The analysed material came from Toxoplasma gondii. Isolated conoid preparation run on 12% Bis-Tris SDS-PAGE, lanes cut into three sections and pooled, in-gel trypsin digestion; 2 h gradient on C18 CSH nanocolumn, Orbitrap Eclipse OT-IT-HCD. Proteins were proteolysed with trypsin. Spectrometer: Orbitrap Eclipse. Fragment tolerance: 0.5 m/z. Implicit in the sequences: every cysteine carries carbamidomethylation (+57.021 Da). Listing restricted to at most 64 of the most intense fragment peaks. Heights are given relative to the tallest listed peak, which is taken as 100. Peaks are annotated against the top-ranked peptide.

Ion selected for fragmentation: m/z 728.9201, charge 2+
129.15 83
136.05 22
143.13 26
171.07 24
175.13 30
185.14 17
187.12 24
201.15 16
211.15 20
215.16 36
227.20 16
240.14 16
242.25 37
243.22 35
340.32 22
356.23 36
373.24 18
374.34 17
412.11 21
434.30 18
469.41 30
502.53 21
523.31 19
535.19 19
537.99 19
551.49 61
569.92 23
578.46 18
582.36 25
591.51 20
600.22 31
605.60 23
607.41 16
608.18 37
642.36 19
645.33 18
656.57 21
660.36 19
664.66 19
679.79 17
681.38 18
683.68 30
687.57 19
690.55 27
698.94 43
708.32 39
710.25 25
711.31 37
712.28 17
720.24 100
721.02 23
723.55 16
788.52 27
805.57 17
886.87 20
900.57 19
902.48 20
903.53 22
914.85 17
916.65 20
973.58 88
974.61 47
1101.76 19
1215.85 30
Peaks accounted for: parent-H2O++ at 720.24; y8+ at 973.58; y9++ at 551.49; y8+ isotope at 974.61; y10++ at 608.18; b3+ at 356.23; a2+ at 215.16; y1+ at 175.13; y6+ at 788.52; y7+ at 916.65; b5-H2O+ at 523.31; y9+ at 1101.76; y11++ at 664.66; y5+ at 660.36; y3+ at 434.30
Proposed sequence: ELLKGQQIICVR
Confidence: 0.99
Monoisotopic mass: 1455.8232 Da
Precursor error: +1.7 ppm
Share of listed intensity explained: 33%
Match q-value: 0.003
Protein match: Ribosomal protein RPL13A (RPL13A, A0A125YU06)
Species: Toxoplasma gondii